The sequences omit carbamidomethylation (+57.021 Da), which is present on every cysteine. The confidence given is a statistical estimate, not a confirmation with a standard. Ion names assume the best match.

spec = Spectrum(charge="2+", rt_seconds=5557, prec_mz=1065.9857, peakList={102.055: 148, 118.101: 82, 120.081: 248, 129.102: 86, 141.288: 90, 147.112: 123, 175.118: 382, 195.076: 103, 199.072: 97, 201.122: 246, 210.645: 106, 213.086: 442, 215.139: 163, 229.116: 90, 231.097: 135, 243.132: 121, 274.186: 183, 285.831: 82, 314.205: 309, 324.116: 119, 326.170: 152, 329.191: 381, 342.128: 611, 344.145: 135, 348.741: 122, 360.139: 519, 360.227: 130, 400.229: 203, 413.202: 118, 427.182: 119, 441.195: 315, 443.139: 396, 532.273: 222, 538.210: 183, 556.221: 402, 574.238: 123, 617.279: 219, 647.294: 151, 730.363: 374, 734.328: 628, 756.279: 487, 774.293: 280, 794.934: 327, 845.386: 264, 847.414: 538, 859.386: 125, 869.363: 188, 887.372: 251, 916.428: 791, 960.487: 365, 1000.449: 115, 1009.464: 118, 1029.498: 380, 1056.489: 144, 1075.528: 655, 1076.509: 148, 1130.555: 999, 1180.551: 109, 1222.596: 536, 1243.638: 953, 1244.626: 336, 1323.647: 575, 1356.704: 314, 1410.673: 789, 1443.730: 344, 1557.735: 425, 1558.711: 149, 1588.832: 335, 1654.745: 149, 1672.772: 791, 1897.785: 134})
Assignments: 102.055 -> a1 | 120.081 -> imm F | 175.118 -> y1 | 201.122 -> int(LS) | 213.086 -> b2-18 | 229.116 -> int(EV) | 231.097 -> b2 | 274.186 -> y2 | 314.205 -> int(ILS) | 342.128 -> b3-18 | 344.145 -> int(EVD) | 360.139 -> b3 | 441.195 -> b4-18 | 532.273 -> y4 | 556.221 -> b5-18 | 574.238 -> b5 | 647.294 -> y5 | 734.328 -> y6 | 847.414 -> y7 | 960.487 -> y8 | 1075.528 -> y9 | 1222.596 -> y10 | 1323.647 -> y11 | 1410.673 -> y12 | 1557.735 -> y13 | 1654.745 -> y14-18 | 1672.772 -> y14
Candidates:
  ETEVDFSTFDILSDEEVR (confidence 99%)
Modified residues: none | Chemical formula: C92H139N21O37 | Mass error: -3.4 ppm | Share of listed intensity explained: 48% | Organism: Marchantia polymorpha | Residues the ladder does not order: E1-T2

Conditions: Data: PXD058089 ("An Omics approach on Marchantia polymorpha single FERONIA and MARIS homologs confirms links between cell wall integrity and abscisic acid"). The biological source of the sample is Marchantia polymorpha. The sample: run type: fraction series; material: thallus with rhizoids; pooled conditions: Tak-1, Tak-2, Mpfer-1, Mpmri-1; extract: strong cation exchange fractionation; fraction: SCX fraction 5. Digest: trypsin. Setup: Q Exactive Plus, HCD.